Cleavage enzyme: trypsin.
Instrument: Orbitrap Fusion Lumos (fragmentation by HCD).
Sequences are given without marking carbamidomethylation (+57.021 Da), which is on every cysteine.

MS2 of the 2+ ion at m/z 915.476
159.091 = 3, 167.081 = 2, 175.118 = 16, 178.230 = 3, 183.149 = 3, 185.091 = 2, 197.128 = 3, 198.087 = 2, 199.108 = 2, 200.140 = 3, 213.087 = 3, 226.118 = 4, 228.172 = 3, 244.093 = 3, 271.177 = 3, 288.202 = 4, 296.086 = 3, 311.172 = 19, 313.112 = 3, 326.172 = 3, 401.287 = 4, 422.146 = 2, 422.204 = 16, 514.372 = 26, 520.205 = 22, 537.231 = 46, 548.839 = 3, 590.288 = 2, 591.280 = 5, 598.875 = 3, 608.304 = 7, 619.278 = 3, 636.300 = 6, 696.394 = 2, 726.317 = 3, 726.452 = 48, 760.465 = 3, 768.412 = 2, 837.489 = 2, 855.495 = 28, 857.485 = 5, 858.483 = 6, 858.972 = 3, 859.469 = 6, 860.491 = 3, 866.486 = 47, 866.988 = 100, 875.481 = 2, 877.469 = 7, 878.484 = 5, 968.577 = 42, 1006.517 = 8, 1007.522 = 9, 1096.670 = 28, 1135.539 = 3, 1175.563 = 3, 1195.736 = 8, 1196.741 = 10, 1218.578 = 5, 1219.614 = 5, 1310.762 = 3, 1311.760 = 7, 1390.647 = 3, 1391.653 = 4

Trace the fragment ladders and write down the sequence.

Taking the precursor at m/z 915.476 with its charge of 2+, we get a neutral mass of 1828.937 Da.

In the y series, reading runs from the C-terminus and begins at water plus a proton (19.018):
y1 175.118: +156.100 = R
y2 288.202: +113.084 = L/I
y3 401.287: +113.085 = L/I
y4 514.372: +113.085 = L/I
y6 726.452: +212.080 = a gap consistent with D + P
y7 855.495: +129.043 = E
y8 968.577: +113.082 = L/I
y9 1096.670: +128.093 = K
y10 1195.736: +99.066 = V
y11 1310.762: +115.026 = D
Last y ion to whole peptide (MH+): 519.18 = a gap (residues unknown)

From these steps alone: [gap 519.18]DVKLE[gap 212.080]LLLR. I and L are not distinguished.

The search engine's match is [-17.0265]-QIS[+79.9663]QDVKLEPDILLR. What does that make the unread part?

[-17.0265]-QIS[+79.9663]Q accounts for the 519.18 gap (calc. 519.173).
PD accounts for the 212.080 gap (calc. 212.080).
The peptide's calculated mass is 1828.934 Da.

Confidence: secure
Interpreted peaks:
ion	m/z
y1 +R	175.118
y2 +L	288.202
y3 +L	401.287
y4 +I	514.372
y6 +PD	726.452
y7 +E	855.495
y8 +L	968.577
y9 +K	1096.670
y9^2	548.839
y10 +V	1195.736
y11 +D	1310.762
y2-17	271.177
y7-18	837.489
b4-98	422.204
b5-98	537.231
b6-98	636.300
b8-98	877.469
b9-98	1006.517
a2	197.128
parent-98^2	866.486
internal PD-28	185.091
internal PD	213.087
internal VK	228.172
internal QD	244.093
internal PDI	326.172
b9-98 13C	1007.522
y10 13C	1196.741